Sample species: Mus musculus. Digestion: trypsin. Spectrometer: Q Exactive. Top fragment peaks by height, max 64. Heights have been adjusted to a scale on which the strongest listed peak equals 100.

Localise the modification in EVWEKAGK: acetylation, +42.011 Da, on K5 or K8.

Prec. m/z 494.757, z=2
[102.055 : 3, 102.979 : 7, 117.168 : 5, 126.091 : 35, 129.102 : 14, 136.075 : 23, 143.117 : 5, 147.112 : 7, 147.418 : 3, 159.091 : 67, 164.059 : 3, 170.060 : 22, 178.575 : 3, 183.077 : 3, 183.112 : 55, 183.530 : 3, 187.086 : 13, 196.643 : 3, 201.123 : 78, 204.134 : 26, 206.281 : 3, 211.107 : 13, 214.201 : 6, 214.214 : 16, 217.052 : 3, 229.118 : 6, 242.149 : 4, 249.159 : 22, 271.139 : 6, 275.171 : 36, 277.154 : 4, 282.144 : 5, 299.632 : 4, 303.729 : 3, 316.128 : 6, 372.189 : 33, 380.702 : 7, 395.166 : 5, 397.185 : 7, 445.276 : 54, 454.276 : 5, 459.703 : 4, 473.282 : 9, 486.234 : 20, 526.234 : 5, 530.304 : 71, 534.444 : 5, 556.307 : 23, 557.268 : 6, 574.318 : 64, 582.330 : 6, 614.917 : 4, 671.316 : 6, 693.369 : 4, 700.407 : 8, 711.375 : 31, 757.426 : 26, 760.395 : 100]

Localized to K5: EVWEK[+42.0106]AGK. Evidence: y1 at 147.112, y2 at 204.134 and y3 at 275.171. Fits K5. Does not fit K8.

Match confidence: firm
Interpreted peaks:
147.112,y1
204.134,y2
275.171,y3
445.276,y4
574.318,y5
760.395,y6
380.702,y6^2
229.118,b2
129.102,y1-18
556.307,y5-18
372.189,y6-17^2
211.107,b2-18
397.185,b3-18
526.234,b4-18
102.055,a1
201.123,a2
242.149,int. K[+42.0106]A
316.128,int. WE
486.234,int. WEK[+42.0106]
557.268,int. WEK[+42.0106]A
126.091,imm. K(ac)-17
143.117,imm. K(ac)
159.091,imm. W
Probable co-eluting peptide: LYEQHLGK, charge 2, m/z 494.27; its peaks: b2 277.154, y4 454.276, y5 582.330, b5 671.316, y6 711.375